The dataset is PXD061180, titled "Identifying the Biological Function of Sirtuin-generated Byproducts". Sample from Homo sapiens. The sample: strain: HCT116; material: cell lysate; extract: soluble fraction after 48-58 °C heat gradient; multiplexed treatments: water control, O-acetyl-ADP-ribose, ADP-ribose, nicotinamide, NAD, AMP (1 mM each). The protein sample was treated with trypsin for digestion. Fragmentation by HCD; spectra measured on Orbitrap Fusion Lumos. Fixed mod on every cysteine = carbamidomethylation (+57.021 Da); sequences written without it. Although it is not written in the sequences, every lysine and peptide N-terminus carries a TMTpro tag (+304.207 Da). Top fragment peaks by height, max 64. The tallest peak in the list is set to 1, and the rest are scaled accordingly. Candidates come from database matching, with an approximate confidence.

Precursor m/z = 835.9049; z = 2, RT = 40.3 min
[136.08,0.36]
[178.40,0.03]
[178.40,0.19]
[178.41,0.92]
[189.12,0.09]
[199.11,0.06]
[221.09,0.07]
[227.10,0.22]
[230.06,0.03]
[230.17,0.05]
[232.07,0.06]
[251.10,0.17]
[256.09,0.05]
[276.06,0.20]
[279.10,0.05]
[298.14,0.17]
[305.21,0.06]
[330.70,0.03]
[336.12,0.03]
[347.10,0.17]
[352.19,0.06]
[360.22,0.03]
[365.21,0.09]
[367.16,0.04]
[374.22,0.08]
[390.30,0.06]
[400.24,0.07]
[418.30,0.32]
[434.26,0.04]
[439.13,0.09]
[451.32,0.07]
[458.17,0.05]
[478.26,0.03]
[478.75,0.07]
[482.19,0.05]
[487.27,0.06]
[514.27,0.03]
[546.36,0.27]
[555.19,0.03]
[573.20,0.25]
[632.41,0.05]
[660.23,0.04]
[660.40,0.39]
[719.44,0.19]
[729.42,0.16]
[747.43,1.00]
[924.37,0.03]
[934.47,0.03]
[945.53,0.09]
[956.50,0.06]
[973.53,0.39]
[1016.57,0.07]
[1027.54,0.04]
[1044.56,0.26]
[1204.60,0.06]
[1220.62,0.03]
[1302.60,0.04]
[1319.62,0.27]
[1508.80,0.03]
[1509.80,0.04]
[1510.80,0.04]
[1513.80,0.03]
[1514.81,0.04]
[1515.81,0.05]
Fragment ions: 136.08 imm Y; 189.12 y2; 199.11 internal PE-CO; 221.09 internal YG; 227.10 internal PE; 232.07 internal AC; 251.10 internal DY-CO; 276.06 internal CD; 279.10 internal DY; 298.14 internal PEA; 305.21 tag ion; 336.12 internal DYG; 347.10 internal ACD; 352.19 y3; 390.30 a1; 418.30 b1; 439.13 internal CDY; 458.17 internal PEAC; 546.36 b2; 573.20 internal PEACD; 632.41 a3; 660.40 b3; 719.44 a4; 729.42 b4-H2O; 747.43 b4; 924.37 y8; 945.53 a6; 956.50 b6-NH3; 973.53 b6; 1016.57 a7; 1027.54 b7-NH3; 1044.56 b7; 1204.60 b8; 1302.60 b9-NH3; 1319.62 b9
Proposed peptide: LQNSPEACDYGL (confident)
Calculated monoisotopic mass: 1669.7942 Da; Mass error: +0.6 ppm; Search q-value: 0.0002; Protein: Glutathione S-transferase omega-1 (GSTO1, P78417); Location: 230-241; Taxon: Homo sapiens; Cleavage: one end was not made by the enzyme